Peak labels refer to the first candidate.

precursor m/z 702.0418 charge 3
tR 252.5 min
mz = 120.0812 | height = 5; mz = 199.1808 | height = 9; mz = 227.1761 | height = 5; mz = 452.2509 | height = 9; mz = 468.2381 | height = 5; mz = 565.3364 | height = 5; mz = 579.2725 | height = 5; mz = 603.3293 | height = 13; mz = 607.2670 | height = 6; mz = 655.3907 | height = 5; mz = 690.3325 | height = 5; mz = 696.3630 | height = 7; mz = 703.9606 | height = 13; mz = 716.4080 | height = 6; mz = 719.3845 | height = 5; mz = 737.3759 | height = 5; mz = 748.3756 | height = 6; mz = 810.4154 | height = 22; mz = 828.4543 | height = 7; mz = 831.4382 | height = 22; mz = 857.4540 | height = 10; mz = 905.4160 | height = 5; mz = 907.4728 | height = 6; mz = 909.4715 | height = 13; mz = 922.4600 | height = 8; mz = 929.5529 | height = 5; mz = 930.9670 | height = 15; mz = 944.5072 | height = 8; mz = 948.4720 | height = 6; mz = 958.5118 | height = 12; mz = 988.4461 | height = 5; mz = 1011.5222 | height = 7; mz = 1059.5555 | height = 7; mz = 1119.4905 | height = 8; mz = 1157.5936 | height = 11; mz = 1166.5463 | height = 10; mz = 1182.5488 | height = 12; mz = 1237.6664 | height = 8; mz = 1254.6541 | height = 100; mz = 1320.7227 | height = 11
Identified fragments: 452.2509 y4, 565.3364 y5 +L, 696.3630 y6 +M, 810.4154 y7 +N, 909.4715 y8 +V, 1157.5936 y10 +FT, 1254.6541 y11 +P, 227.1761 b2 +IL, 930.9670 y16-NH3++, 199.1808 a2, 120.0812 imm. F
ID: ILQMINHPFTVNMLGTFK
Confidence: 0.90
Could also be: n/a
Chemical formula: C97H154N24O24S2
Calculated monoisotopic mass: 2103.1009 Da
Error: +1.3 ppm
Share of listed intensity explained: 46%
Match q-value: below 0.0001
Order not fixed by the main ion series: Q3-H7, F9-T10, G15-K18

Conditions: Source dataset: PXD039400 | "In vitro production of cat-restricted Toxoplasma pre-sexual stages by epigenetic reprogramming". The study's record names Homo sapiens and Toxoplasma gondii RH. Infected human fibroblasts were lysed in cell lysis buffer. Proteins were stacked on a NuPAGE gel and digested in-gel with trypsin. NanoLC-MS/MS used a 200 cm µPAC column, a 360-min gradient and a Q Exactive HF. Sample details: strain: RH AP2XII-1 mAID / AP2XI-2 mAID; material: infected human foreskin fibroblast cells; genotype: AP2XII-1 and AP2XI-2 conditional double knockdown (auxin-inducible degron); treatment: indole-3-acetic acid (AP2 depletion); time: 48 h; medium: DMEM with 10% fetal bovine serum. The sample was digested using trypsin. For these measurements the instrument was Q Exactive HF.